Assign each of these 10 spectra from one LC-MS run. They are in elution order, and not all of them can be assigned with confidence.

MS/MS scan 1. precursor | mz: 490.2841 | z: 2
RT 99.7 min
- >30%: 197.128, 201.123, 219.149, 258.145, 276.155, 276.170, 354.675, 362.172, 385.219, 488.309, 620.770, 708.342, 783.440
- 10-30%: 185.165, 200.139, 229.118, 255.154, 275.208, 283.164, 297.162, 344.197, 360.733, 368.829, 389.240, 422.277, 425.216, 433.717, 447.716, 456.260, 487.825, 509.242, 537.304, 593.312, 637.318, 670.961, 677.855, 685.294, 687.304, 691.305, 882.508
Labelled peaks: 197.128 b2; 275.208 y2; 344.197 b3; 362.172 int(FVD); 422.277 y3; 509.242 int(FVDF); 537.304 y4; 783.440 y6; 882.508 y7
Best hit: PVFVDFKK (prob. 0.99)
Mods: none | Calculated mass: 978.5539 Da | Mass error: -0.2 ppm | Bond coverage: 6 of 7

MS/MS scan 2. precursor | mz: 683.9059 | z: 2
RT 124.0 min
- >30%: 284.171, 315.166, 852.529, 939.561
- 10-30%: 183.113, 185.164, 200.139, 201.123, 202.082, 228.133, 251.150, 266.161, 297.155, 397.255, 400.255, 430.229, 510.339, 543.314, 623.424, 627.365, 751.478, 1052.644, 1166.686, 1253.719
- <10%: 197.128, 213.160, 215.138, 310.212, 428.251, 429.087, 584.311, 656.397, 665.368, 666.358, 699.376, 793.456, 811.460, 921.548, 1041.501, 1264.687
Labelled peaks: 183.113 b2-18; 200.139 int(NL-28); 201.123 b2; 202.082 int(SN); 228.133 int(NL); 251.150 int(IH); 266.161 y2-18; 284.171 y2; 297.155 b3-18; 315.166 b3; 397.255 y3; 400.255 a4; 428.251 b4; 430.229 int(LSTQ); 510.339 y4; 623.424 y5; 627.365 y11(2+); 751.478 y6; 852.529 y7; 921.548 y8-18; 939.561 y8; 1052.644 y9; 1166.686 y10; 1253.719 y11
Best hit: LSNLSTQLLIHK (prob. 0.99)
Mods: none | Calculated mass: 1365.7980 Da | Mass error: -0.6 ppm | Bond coverage: 10 of 11

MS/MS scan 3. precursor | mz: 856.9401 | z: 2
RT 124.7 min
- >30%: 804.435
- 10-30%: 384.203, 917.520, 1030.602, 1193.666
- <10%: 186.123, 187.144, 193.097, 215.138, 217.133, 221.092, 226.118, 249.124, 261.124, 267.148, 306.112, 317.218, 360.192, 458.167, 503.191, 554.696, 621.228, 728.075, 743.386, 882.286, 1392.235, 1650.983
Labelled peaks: 193.097 a2; 221.092 b2; 226.118 int(PQ); 503.191 b5-17; 804.435 y7; 917.520 y8; 1030.602 y9; 1193.666 y10
Best hit: GYANNYLIPQGYAIR (prob. 0.90)
Mods: none | Calculated mass: 1711.8682 Da | Mass error: -1.5 ppm | Bond coverage: 5 of 14

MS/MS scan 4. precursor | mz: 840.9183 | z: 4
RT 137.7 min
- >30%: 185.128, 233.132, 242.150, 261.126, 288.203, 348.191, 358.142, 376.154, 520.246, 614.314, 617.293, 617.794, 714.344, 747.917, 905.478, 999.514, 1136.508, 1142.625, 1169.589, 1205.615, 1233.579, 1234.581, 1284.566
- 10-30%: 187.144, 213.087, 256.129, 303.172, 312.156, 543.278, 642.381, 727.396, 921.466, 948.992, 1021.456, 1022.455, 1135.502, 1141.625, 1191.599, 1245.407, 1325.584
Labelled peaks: 288.203 y2; 747.917 y13(2+); 905.478 y17(2+); 948.992 y18(2+); 999.514 y19(2+)
Best hit: YSDDPASATNGGLITSGSGNPDLEVATLRPDLR isolated at M+1 (prob. 0.55); else YSDDPASATN(deam)GGLITSGSGNPDLEVATLRPDLR (prob. 0.05)
Either deamidation, or the instrument picked a heavier isotope.

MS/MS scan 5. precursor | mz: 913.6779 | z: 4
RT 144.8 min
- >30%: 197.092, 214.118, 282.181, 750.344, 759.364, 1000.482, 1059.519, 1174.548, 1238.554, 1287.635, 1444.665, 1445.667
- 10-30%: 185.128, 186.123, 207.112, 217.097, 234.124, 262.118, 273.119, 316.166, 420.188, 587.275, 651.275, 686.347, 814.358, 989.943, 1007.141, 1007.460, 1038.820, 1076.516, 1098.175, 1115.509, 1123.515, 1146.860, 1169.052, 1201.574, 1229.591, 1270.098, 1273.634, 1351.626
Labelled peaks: 186.123 a2; 197.092 b2-17; 214.118 b2; 273.119 int(SGQ); 420.188 int(FSGQ); 587.275 y5-64; 651.275 y5; 686.347 y6-64; 750.344 y6; 1059.519 y9-64; 1123.515 y9; 1174.548 y10-64; 1238.554 y10; 1287.635 y11-64; 1351.626 y11
Best hit: VNFSGQFFDAHSYGVDKETGIIDMNKVEEM(ox)AR isolated at M+1 (prob. 0.60)

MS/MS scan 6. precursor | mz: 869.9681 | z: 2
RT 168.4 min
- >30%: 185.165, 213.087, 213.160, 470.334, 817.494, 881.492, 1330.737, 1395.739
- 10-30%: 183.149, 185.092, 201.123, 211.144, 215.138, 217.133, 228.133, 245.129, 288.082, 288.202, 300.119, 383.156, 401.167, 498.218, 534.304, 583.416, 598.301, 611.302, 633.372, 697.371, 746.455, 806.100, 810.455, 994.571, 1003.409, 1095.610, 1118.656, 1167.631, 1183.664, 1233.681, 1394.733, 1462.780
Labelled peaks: 185.165 a2; 213.160 b2; 288.202 y2; 300.119 int(PDS); 401.167 int(PDST); 534.304 y4-64; 598.301 y4; 633.372 y5-64; 697.371 y5; 746.455 y6-64; 810.455 y6; 817.494 y7-64; 881.492 y7; 994.571 y8; 1095.610 y9; 1118.656 y10-64; 1233.681 y11-64; 1330.737 y12-64; 1394.733 y12; 1395.739 y12 M+1
Best hit: VIMPDSTIALVYM(ox)LR isolated at M+1 (prob. 0.99)
Mods: oxidation on M13 | Calculated mass: 1736.9205 Da | Bond coverage: 9 of 14

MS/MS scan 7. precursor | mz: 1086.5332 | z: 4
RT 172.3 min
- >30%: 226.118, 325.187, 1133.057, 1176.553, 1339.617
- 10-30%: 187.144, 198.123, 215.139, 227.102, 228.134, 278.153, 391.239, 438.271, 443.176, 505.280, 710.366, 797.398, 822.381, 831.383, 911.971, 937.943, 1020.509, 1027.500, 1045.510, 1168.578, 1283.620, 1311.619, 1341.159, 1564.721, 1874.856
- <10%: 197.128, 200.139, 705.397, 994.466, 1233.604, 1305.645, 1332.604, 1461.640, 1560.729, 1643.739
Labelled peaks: 187.144 a2; 197.128 b2-18; 198.123 int(PQ-28); 200.139 int(QV-28); 215.139 b2; 226.118 int(PQ); 227.102 int(PE); 228.134 int(QV); 278.153 y2; 325.187 int(PQV); 391.239 y3; 438.271 int(PQVL); 443.176 int(PETD); 505.280 y4; 705.397 y6; 710.366 b7; 797.398 b8; 911.971 y16(2+); 1027.500 b10-18; 1045.510 b10; 1133.057 y20(2+); 1168.578 y21(2+); 1176.553 b11; 1283.620 y23(2+); 1305.645 y12; 1311.619 a12; 1339.617 b12; 1564.721 b14
Best hit: TIMGGIHSTFMYPQVLTEAPETDYVVRGEGEEVTVNLMK isolated at M+1 (prob. 0.90)
Mods: none | Calculated mass: 4341.1007 Da | Bond coverage: 16 of 38

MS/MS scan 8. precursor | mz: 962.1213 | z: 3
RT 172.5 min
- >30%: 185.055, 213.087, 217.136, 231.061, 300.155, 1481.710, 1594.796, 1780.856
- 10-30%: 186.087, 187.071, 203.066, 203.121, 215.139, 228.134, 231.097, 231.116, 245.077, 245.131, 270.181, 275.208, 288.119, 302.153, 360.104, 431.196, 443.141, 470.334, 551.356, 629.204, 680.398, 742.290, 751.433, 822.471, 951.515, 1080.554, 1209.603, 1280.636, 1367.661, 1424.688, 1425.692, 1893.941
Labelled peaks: 187.071 int(EG); 203.066 a2; 203.121 int(VM-28); 213.087 int(ET-18); 217.136 int(MI-28); 228.134 int(IGG); 231.061 b2; 231.097 int(ET); 231.116 int(VM); 245.077 int(DE); 245.131 int(MI); 270.181 int(GLV); 275.208 y2; 288.119 int(TEG); 300.155 int(EGL); 302.153 int(MIG); 360.104 b3; 431.196 int(MIGE); 443.141 b4-18; 551.356 y4; 629.204 b6-18; 680.398 y5; 742.290 b7-18; 751.433 y6; 822.471 y7; 951.515 y8; 1080.554 y9; 1209.603 y10; 1280.636 y11; 1367.661 y12; 1424.688 y13; 1425.692 y13 M+1; 1481.710 y14; 1594.796 y15; 1780.856 y17; 1893.941 y18
Best hit: DDETEGLVMIGEIGGSAEEEAAEYIKK isolated at M+1 (prob. 0.99)
Mods: none | Calculated mass: 2882.3379 Da | Bond coverage: 17 of 26

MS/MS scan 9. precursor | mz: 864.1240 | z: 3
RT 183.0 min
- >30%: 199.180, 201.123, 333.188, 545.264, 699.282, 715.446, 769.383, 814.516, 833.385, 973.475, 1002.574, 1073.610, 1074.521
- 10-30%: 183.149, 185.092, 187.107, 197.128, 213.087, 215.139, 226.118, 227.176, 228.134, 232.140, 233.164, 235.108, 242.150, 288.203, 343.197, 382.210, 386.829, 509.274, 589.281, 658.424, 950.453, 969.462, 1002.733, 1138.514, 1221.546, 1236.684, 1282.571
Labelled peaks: 183.149 a2; 228.134 int(GGI); 242.150 int(AAV); 288.203 y2; 343.197 int(AAVT); 658.424 y6; 699.282 b6; 715.446 y7; 814.516 y8; 1002.574 y10; 1073.610 y11; 1236.684 y12
Best hit: IPDDEELKAAVTAYAGMVGGIVTLR isolated at M+1 (prob. 0.90)
Mods: none | Calculated mass: 2588.3520 Da | Bond coverage: 8 of 24

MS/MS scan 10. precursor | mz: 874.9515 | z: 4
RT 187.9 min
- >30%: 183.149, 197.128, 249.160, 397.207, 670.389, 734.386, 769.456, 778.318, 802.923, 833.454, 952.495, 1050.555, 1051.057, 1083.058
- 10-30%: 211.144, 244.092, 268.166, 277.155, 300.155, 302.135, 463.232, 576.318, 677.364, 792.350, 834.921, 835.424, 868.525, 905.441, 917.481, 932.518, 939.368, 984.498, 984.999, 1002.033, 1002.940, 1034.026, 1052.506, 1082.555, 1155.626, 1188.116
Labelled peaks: 249.160 a2; 268.166 int(PVA); 277.155 b2; 300.155 int(VAE); 397.207 int(PVAE); 670.389 y6-64; 677.364 y5; 734.386 y6; 769.456 y7-64; 802.923 y14-64(2+); 833.454 y7; 834.921 y14(2+); 835.424 y14(2+) M+1; 868.525 y8-64; 905.441 b8; 932.518 y8; 952.495 y17-64(2+); 984.498 y17(2+); 984.999 y17(2+) M+1; 1002.033 y18-64(2+); 1034.026 y18(2+); 1050.555 y19-64(2+); 1051.057 y19-64(2+) M+1; 1052.506 b9; 1082.555 y19(2+); 1083.058 y19(2+) M+1
Best hit: YIDQINSAFAPIPVAEVPLFNNEVVGLEM(ox)LR with a sodium ion in place of a proton (+21.982 Da) (unlocalised) (prob. 0.40)

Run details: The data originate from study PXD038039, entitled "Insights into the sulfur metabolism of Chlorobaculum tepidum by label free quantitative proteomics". Sampled organism(s): Chlorobaculum tepidum TLS. Sample details: material: whole cell lysate; time: 20 hours post incubation. enzyme=trypsin. Method used for fragmentation: HCD.